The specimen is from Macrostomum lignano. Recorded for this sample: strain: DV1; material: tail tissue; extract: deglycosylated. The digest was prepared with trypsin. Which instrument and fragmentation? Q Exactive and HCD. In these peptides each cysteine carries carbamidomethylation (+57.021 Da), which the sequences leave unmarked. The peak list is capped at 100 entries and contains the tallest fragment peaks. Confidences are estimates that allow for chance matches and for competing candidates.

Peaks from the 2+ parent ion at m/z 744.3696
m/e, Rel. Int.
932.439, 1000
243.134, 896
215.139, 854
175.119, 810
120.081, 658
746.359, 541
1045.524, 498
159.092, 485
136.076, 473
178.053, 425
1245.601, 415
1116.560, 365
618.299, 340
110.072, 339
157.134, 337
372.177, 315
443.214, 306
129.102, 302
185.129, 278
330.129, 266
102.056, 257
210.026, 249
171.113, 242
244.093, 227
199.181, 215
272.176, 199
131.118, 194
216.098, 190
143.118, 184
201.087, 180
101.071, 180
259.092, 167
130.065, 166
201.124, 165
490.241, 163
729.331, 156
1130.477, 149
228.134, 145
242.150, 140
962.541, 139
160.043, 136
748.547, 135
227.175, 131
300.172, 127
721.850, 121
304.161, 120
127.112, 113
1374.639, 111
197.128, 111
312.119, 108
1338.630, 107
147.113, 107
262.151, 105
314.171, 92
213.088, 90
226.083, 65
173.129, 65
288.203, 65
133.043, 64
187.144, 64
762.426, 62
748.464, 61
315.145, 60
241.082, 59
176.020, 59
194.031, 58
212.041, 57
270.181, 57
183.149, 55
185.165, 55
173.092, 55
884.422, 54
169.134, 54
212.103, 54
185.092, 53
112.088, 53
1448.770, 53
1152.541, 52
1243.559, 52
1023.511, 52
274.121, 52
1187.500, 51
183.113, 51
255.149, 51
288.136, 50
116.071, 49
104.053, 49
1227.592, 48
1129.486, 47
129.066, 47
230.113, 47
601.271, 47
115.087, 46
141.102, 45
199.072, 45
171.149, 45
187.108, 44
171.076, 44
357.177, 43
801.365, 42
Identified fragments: immonium Q at 101.071, immonium E at 102.056, immonium R-NH3 at 112.088, internal AL-CO at 157.134, immonium W at 159.092, internal EA-CO at 173.092, y1 at 175.119, internal AL at 185.129, internal EA at 201.087, a2 at 215.139, internal EE-H2O at 241.082, b2 at 243.134, internal EE at 259.092, internal LW-CO at 272.176, internal LW at 300.172, y2 at 304.161, internal EEA-H2O at 312.119, internal EAL at 314.171, internal WQ at 315.145, internal EEA at 330.129, b3 at 372.177, b4 at 443.214, y3 at 490.241, y4-NH3 at 601.271, y4 at 618.299, y5-NH3 at 729.331, y5 at 746.359, y6 at 932.439, y7 at 1045.524, y8 at 1116.560, y9-H2O at 1227.592, y9 at 1245.601, y10 at 1374.639
Proposed sequence: IEEALWQQWER, 99%
Chemical formula: C68H98N18O20
Monoisotopic mass: 1486.7205 Da
Mass error: +2.8 ppm
Intensity explained: 56%
Bond coverage: 10 of 10
Measured neutral mass: 1486.725 Da